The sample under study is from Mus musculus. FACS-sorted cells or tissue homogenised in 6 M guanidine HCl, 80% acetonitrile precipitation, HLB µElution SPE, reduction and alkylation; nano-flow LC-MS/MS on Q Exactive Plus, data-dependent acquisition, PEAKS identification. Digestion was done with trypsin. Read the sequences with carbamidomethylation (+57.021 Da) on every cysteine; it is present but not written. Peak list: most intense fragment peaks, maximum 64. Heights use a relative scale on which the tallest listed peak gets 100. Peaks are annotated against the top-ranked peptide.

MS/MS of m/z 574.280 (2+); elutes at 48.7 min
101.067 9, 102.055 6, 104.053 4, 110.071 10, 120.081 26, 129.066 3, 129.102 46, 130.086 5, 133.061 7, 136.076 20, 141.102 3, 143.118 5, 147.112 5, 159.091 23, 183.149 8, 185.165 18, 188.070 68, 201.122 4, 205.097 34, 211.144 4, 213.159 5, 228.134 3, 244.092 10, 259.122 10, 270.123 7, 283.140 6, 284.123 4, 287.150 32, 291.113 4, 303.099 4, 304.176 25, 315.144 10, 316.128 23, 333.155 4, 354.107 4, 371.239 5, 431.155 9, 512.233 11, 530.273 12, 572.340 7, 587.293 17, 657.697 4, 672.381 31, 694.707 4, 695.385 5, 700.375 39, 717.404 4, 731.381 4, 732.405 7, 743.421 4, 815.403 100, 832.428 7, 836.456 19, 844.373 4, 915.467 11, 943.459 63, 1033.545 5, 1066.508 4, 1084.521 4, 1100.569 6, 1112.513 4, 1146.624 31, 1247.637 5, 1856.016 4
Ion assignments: y1+ +W at 205.097, y2+ +Q at 333.155, b2+ +FR at 304.176, b4+ +PE at 530.273, b5+ +G at 587.293, b6+ +L at 700.375, b7+ +D at 815.403, b8+ +Q at 943.459, y2-H2O+ at 315.144, y2-NH3+ at 316.128, y3-NH3+ at 431.155, b2-NH3+ at 287.150, a6+ at 672.381, a8+ at 915.467, int DQ at 244.092, int PEG at 284.123, int PEGLD at 512.233, Imm-E at 102.055, Imm-F at 120.081, Imm-W at 159.091
ID: FRPEGLDQW
Chance of being right: 99%
Close rivals: none in contention
Chemical formula: C53H74N14O15
Cleavages seen: 6 of 8
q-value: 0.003
Protein: Peptide YY (Pyy, Q9EPS2)
Termini: one end was not made by the enzyme
Order not fixed by the main ion series: F1-R2, P3-E4